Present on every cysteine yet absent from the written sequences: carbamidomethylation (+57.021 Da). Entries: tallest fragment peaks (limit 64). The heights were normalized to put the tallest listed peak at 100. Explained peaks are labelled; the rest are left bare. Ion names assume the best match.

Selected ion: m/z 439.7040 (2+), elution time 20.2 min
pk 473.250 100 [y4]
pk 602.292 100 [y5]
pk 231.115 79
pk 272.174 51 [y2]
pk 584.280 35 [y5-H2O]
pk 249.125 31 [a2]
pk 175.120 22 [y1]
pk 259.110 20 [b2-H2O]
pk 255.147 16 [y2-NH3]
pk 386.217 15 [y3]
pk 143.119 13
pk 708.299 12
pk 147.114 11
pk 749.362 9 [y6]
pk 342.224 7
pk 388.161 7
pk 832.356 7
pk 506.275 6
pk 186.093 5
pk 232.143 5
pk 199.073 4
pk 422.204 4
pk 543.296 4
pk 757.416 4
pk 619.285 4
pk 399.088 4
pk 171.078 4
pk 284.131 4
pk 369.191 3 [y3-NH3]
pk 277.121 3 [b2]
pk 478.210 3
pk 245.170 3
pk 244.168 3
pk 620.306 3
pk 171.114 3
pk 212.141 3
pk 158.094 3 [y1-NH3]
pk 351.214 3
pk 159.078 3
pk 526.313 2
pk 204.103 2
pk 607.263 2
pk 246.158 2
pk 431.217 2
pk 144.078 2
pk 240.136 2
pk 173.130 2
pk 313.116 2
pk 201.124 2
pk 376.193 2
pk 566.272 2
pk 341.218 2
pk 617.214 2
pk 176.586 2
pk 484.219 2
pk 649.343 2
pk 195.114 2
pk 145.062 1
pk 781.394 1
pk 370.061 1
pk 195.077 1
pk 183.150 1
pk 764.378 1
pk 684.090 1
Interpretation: EFESNPR - secure, 99%
Formula: C37H55N11O14
Precursor mass error: +0.5 ppm
Explained intensity: 62%
Bond coverage: 6 of 6
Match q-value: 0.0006
Protein: Integrin alpha-8 (ITGA8, P53708)
Observed mass: 877.393 Da
Stretches of unproven order: none

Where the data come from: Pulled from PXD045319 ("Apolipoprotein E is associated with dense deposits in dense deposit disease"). Species: Homo sapiens. The sample: material: laser-microdissected glomeruli (FFPE kidney biopsy); clinical group: C3 glomerulonephritis. Digestion of the proteins employed trypsin.